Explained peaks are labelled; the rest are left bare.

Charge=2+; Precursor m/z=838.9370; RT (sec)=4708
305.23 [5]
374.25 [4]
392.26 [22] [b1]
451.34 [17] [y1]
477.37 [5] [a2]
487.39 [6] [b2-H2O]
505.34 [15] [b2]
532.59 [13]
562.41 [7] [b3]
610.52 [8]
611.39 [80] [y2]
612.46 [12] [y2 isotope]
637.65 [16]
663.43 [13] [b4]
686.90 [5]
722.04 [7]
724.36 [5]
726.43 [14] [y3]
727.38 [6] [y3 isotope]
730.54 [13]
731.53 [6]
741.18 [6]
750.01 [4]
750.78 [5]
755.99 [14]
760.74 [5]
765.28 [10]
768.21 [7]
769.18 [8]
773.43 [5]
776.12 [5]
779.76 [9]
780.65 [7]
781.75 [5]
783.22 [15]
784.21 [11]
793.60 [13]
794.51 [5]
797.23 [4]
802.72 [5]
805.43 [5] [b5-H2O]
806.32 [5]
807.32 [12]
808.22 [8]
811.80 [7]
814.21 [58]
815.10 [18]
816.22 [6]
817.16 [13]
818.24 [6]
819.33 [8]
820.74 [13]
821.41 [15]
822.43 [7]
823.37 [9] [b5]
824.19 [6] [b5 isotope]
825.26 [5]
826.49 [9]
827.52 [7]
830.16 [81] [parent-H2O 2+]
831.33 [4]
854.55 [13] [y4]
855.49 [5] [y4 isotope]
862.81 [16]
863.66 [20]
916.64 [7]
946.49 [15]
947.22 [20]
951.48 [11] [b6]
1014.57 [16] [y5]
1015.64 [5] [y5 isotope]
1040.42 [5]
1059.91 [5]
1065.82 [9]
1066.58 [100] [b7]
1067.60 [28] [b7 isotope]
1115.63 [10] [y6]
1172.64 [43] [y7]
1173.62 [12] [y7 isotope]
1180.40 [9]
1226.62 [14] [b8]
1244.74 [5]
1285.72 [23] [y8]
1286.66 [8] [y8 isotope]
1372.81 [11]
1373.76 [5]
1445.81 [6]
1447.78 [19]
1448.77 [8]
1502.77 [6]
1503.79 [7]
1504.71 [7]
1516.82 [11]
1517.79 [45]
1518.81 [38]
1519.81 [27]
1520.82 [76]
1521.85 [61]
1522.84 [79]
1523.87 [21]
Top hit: (tmtpro)-SLGTC(cam)QDC(cam)K(tmtpro)
Confidence in the match: very strong
Competing matches: none found
Modified residues: a TMTpro tag on the N-terminus, carbamidomethylation on C5, carbamidomethylation on C8 and a TMTpro tag on K9
Chemical formula: C56[13C]14H119N15[15N]4O23S2
Precursor mass error: +4.5 ppm
Matched intensity: 38%
Protein: Ubiquitin carboxyl-terminal hydrolase 33 (USP33, Q8TEY7)
Observed mass: 1675.859 Da
Residues the ladder does not order: none

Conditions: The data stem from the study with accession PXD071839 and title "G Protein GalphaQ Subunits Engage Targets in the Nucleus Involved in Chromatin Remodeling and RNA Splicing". Species sampled: Homo sapiens. Recorded for this sample: strain: HEK293A; material: cells; extract: streptavidin pulldown of biotinylated proteins; multiplexed conditions: Galphaq(Q209L)-TurboID, Galphaq(wild type)-TurboID, TurboID-CaaX control. Digest: trypsin. Instrument used: Orbitrap Fusion. Fragmentation used: CID. Expect fragment mass errors of up to 0.5 m/z.